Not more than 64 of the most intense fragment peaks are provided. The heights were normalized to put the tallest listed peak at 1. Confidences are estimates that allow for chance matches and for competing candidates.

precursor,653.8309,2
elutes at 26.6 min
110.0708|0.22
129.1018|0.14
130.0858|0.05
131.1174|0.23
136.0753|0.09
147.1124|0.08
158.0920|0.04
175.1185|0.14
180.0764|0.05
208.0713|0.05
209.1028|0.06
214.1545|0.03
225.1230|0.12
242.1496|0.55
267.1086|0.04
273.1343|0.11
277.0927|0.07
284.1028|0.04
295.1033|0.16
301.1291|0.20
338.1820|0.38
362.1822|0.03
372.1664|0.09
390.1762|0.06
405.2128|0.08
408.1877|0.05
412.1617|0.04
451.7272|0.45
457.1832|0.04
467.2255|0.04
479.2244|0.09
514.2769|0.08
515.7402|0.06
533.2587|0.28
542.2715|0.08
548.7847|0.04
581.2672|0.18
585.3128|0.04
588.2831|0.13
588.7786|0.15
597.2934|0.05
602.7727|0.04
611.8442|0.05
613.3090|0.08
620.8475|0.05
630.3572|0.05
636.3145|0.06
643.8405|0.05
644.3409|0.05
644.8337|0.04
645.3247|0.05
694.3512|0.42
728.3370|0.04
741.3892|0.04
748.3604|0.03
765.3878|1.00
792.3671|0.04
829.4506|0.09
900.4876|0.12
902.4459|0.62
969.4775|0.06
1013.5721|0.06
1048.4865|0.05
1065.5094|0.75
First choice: LQYHALNEYR - 0.99
Molecular formula: C59H87N17O17
Error: +0.5 ppm
Intensity explained: 75%
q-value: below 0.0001
Precursor neutral mass: 1305.647 Da
Residues whose order the peaks leave open: none
Matched peaks: 110.0708 (imm H) | 136.0753 (imm Y) | 158.0920 (y1-NH3) | 175.1185 (y1) | 209.1028 (internal HA) | 214.1545 (a2) | 225.1230 (b2-NH3) | 242.1496 (b2) | 273.1343 (internal YH-CO) | 301.1291 (internal YH) | 338.1820 (y2) | 372.1664 (internal YHA) | 405.2128 (b3) | 451.7272 (y7(2+)) | 467.2255 (y3) | 514.2769 (a4) | 533.2587 (y8(2+)) | 542.2715 (b4) | 581.2672 (y4) | 585.3128 (a5) | 588.2831 (y9-H2O(2+)) | 588.7786 (y9-NH3(2+)) | 597.2934 (y9(2+)) | 613.3090 (b5) | 694.3512 (y5) | 748.3604 (y6-NH3) | 765.3878 (y6) | 902.4459 (y7) | 969.4775 (b8) | 1048.4865 (y8-NH3) | 1065.5094 (y8)

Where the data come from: Species: Prevotella intermedia ATCC 25611 = DSM 20706. The protein sample was treated with trypsin for digestion. Spectra from Orbitrap Fusion Lumos.